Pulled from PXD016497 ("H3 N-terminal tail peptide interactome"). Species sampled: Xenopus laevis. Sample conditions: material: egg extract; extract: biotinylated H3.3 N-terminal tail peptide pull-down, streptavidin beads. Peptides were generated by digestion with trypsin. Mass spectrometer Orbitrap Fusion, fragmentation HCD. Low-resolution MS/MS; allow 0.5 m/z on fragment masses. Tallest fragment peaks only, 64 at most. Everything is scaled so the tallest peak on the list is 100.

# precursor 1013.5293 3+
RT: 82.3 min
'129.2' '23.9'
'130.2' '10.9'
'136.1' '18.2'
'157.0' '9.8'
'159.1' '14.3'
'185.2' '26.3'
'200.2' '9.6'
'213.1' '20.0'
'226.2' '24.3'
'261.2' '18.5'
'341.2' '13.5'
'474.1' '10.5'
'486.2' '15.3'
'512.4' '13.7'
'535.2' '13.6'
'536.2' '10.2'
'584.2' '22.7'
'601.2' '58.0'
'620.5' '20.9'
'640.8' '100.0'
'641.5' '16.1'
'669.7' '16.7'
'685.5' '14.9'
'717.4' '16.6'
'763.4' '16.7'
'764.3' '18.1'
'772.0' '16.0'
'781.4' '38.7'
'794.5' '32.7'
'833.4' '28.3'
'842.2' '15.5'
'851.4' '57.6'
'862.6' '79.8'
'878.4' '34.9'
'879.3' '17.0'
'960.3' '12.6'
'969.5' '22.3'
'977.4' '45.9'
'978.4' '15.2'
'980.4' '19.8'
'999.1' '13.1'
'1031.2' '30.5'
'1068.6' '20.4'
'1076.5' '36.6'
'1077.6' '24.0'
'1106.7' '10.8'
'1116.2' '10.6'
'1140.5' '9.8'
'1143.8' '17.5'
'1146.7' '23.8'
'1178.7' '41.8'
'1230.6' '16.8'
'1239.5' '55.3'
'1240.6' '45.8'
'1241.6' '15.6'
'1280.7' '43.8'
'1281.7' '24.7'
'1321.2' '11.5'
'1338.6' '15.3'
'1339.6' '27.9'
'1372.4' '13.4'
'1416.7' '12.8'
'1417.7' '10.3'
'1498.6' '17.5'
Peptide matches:
#1 LVEGILHAPENGWGNLVYVVNYPKDNK - near certain
Calculated mass: 3037.5662 Da
Explained intensity: 45%
Bond coverage: 14 of 26
Peak labels:
* 261.2 = y2
* 601.2 = y5
* 764.3 = y6
* 878.4 = y7
* 977.4 = y8
* 1076.5 = y9
* 1239.5 = y10
* 620.5 = y10++
* 1338.6 = y11
* 213.1 = b2
* 200.2 = b4++
* 833.4 = b8
* 1230.6 = b12
* 1416.7 = b13
* 794.5 = b15++
* 851.4 = b16++
* 1031.2 = b19++
* 584.2 = y5-NH3
* 960.3 = y8-NH3
* 136.1 = immonium Y
* 159.1 = immonium W
* 879.3 = y7 isotope
* 978.4 = y8 isotope
* 1077.6 = y9 isotope
* 1240.6 = y10 isotope
* 1417.7 = b13 isotope